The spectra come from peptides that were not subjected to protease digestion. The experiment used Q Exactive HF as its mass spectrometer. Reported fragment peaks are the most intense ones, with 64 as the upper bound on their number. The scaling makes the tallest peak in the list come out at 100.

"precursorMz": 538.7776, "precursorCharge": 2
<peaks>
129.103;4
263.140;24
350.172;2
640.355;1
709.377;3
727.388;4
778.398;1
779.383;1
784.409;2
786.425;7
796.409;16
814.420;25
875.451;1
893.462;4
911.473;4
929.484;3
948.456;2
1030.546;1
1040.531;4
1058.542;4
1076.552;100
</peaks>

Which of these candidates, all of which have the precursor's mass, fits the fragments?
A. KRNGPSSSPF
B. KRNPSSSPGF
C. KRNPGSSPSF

(A)
Matched b and y fragment ions: 7 for A, 2 for B and 5 for C.

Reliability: 99%
Peaks accounted for: 263.14 [y(2)], 350.17 [y(3)], 640.36 [b(6)], 709.38 [b(7)-H2O], 727.39 [b(7)], 786.43 [a(8)], 796.41 [b(8)-H2O], 814.42 [b(8)], 893.46 [b(9)-H2O], 911.47 [b(9)], 948.46 [y(9)], 1076.55 [parent]